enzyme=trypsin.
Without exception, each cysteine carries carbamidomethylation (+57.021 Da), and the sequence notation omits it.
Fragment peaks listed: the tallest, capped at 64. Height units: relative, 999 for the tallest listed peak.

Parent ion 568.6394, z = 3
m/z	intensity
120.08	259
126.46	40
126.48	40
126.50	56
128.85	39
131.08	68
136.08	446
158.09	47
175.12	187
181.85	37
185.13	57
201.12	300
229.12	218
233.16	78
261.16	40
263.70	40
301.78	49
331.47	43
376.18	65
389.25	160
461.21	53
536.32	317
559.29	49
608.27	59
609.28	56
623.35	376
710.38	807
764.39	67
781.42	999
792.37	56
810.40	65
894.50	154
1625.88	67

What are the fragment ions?
m/z 175.12: y1
m/z 389.25: y3
m/z 536.32: y4
m/z 623.35: y5
m/z 710.38: y6
m/z 781.42: y7
m/z 894.50: y8
m/z 229.12: b2
m/z 376.18: b3
m/z 810.40: b7
m/z 158.09: y1-NH3
m/z 764.39: y7-NH3
m/z 201.12: a2
m/z 185.13: LA internal
m/z 233.16: FL-CO internal
m/z 261.16: FL internal
m/z 120.08: Imm-F
m/z 136.08: Imm-Y

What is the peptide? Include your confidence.
1) VEFLASYLASSFTLR | 99%

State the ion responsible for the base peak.
Ion y7 is the peak at m/z 781.42: the last 7 residues (ASSFTLR), charge 1+.

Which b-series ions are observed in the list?
b2, b3 and b7.

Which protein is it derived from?
60S ribosomal protein L6 (SMACR_04364, A0A8S9A6G8), residues 178 to 192.